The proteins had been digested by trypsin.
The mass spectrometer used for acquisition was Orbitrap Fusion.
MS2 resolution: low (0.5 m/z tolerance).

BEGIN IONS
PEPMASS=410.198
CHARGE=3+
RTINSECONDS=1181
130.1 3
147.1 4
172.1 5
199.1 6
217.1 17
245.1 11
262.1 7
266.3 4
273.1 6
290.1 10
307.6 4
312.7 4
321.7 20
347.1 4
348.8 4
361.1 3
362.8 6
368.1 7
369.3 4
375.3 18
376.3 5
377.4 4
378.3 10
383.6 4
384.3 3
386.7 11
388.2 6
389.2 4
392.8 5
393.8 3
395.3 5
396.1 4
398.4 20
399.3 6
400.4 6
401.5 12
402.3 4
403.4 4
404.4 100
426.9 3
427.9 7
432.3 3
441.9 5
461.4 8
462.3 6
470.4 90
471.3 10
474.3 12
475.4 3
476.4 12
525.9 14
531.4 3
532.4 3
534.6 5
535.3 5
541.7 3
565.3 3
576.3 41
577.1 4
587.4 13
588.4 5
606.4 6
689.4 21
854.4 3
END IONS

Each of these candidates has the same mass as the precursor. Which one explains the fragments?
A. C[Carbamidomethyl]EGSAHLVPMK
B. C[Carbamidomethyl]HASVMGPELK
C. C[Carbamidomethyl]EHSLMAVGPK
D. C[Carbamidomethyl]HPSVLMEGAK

C[Carbamidomethyl]EGSAHLVPMK, listed as A. Matched b and y ions: 17 for A, 7 for B, 9 for C and 6 for D.

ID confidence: very strong
Peak labels:
y_1	147.1
b_2	290.1
b_6(2+)	321.7
b_3	347.1
y_6(2+)	362.8
y_3	375.3
y_3 M+1	376.3
b_7(2+)	378.3
y_7(2+)	398.4
precursor-H2O(3+)	404.4
b_8(2+)	427.9
y_8(2+)	441.9
y_9-H2O(2+)	461.4
y_9(2+)	470.4
y_4	474.3
y_4 M+1	475.4
b_9(2+)	476.4
y_10-H2O(2+)	525.9
y_5	587.4
y_5 M+1	588.4
b_8	854.4